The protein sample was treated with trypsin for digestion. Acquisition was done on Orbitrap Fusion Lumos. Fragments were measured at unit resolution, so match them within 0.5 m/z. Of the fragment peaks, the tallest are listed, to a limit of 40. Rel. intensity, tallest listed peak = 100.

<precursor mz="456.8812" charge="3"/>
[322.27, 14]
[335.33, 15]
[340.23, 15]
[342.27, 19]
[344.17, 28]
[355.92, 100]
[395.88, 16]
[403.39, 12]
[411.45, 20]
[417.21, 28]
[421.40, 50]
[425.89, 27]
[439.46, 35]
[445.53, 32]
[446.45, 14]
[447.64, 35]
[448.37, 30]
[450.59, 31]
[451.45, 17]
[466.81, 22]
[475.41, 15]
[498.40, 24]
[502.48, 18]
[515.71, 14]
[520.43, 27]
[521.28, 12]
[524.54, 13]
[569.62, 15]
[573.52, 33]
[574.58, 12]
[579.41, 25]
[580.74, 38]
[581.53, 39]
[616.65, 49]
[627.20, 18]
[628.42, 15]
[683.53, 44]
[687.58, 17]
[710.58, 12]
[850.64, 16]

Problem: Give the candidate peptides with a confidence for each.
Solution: HALQEYEHEGR - firm, 99%

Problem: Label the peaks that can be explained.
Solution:
  322.27 b3
  395.88 y6 2+
  411.45 y10 3+
  498.40 y4
  524.54 y8 2+
  569.62 b9 2+
  579.41 b5
  580.74 y9 2+
  616.65 y10 2+
  627.20 y5

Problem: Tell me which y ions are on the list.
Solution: y4, y5, y6, y8, y9 and y10.

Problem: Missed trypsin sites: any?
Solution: None present.

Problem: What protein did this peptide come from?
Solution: DUF7054 domain-containing protein (SELMODRAFT_440177, D8R932), residues 73 to 83 (shared; other genes: 1).